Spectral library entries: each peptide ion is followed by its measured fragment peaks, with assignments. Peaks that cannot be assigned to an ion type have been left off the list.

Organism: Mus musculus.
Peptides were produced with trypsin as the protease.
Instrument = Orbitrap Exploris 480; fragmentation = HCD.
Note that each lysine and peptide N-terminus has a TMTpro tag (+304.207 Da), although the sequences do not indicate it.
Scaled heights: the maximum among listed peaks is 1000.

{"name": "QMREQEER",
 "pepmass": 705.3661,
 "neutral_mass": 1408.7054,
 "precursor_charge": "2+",
 "ms2": {"158.094": [59, "y1-NH3"],"175.120": [652, "y1"],"287.137": [35, "y2-NH3"],"304.164": [539, "y2"],"305.217": [29, "whole tag"],"433.208": [33, "y3"],"433.277": [92, "b1"],"553.789": [36, "b6++"],"561.268": [137, "y4"],"564.320": [37, "b2"],"618.310": [70, "b7++"],"672.300": [50, "y5-H2O"],"690.311": [93, "y5"],"696.363": [103, "parent-H2O++"],"696.854": [1000, "parent-NH3++"],"703.395": [55, "b3-NH3"],"720.422": [50, "b3"],"821.472": [63, "a4"],"832.439": [61, "b4-NH3"],"849.465": [60, "b4"],"949.530": [33, "a5"],"960.430": [32, "y7-NH3"],"960.499": [58, "b5-NH3"],"977.528": [44, "b5"],"1078.574": [272, "a6"],"1089.545": [71, "b6-NH3"],"1106.571": [220, "b6"],"1235.621": [157, "b7"]}}
Chance of being right: 0.99

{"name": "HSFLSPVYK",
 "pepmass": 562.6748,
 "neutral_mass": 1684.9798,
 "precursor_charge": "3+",
 "ms2": {"120.082": [584, "imm(F)"],"136.077": [116, "imm(Y)"],"157.099": [92, "internal-SP-CO"],"169.135": [497, "internal-PV-CO"],"185.094": [95, "internal-SP"],"197.130": [169, "internal-PV"],"201.125": [43, "internal-LS"],"221.642": [207, "b1++"],"256.153": [225, "b2-H2O++"],"265.159": [334, "b2++"],"284.163": [36, "internal-SPV"],"305.217": [204, "whole tag"],"329.688": [162, "b3-H2O++"],"338.694": [224, "b3++"],"395.236": [42, "b4++"],"405.761": [43, "y4++"],"414.282": [78, "a1"],"429.747": [205, "b5-H2O++"],"438.753": [120, "b5++"],"442.277": [310, "b1"],"451.324": [659, "y1"],"487.281": [52, "b6++"],"501.317": [49, "a2"],"511.300": [151, "b2-H2O"],"529.311": [451, "b2"],"614.389": [1000, "y2"],"648.384": [113, "a3"],"658.370": [79, "b3-H2O"],"676.381": [370, "b3"],"713.458": [225, "y3"],"761.471": [79, "a4"],"789.465": [127, "b4"],"810.512": [296, "y4"],"848.504": [40, "a5"],"858.486": [183, "b5-H2O"],"876.499": [85, "b5"],"897.545": [71, "y5"]}}
Chance of being right: 0.99

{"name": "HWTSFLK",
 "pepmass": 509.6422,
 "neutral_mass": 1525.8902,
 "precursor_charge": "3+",
 "ms2": {"120.082": [729, "imm(F)"],"159.093": [1000, "imm(W)"],"221.642": [83, "b1++"],"305.217": [269, "whole tag"],"314.683": [82, "b2++"],"356.202": [47, "b3-H2O++"],"414.282": [256, "a1"],"442.277": [757, "b1"],"451.324": [516, "y1"],"564.409": [278, "y2"],"628.359": [44, "b2"],"711.479": [60, "y3"],"798.511": [74, "y4"]}}
Chance of being right: 0.99

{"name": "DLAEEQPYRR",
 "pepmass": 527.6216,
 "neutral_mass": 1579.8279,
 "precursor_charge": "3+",
 "ms2": {"157.135": [69, "internal-LA-CO"],"175.120": [1000, "y1"],"185.130": [87, "internal-LA"],"201.089": [68, "internal-AE"],"241.084": [96, "internal-EE-H2O"],"258.111": [65, "internal-EQ"],"259.095": [69, "internal-EE"],"287.661": [86, "y4-NH3++"],"296.174": [149, "y4++"],"314.196": [92, "y2-NH3"],"351.689": [199, "y5-NH3++"],"360.204": [264, "y5++"],"415.720": [93, "y6-H2O++"],"417.228": [122, "internal-PYR"],"420.245": [589, "b1"],"424.726": [255, "y6++"],"477.261": [123, "y3-NH3"],"505.334": [74, "a2"],"524.767": [68, "y8++"],"533.330": [604, "b2"],"574.314": [708, "y4-NH3"],"581.309": [905, "y9++"],"591.341": [335, "y4"],"604.368": [625, "b3"],"702.376": [178, "y5-NH3"],"705.415": [79, "a4"],"719.400": [95, "y5"],"733.412": [524, "b4"],"831.418": [225, "y6-NH3"],"848.445": [82, "y6"],"862.455": [248, "b5"],"960.462": [227, "y7-NH3"],"1031.499": [329, "y8-NH3"],"1048.526": [65, "y8"],"1144.583": [132, "y9-NH3"]}}
Chance of being right: 0.99

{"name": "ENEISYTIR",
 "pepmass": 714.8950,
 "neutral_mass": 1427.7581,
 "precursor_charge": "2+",
 "ms2": {"136.077": [338, "imm(Y)"],"158.094": [208, "y1-NH3"],"175.121": [1000, "y1"],"271.179": [71, "y2-NH3"],"288.206": [93, "y2"],"305.217": [194, "whole tag"],"357.180": [83, "internal-NEI"],"389.255": [110, "y3"],"434.261": [265, "b1"],"552.320": [70, "y4"],"639.352": [71, "y5"],"677.349": [167, "b3"],"752.439": [143, "y6"],"790.436": [90, "b4"],"877.466": [126, "b5"],"995.525": [75, "y8"]}}
Chance of being right: 0.99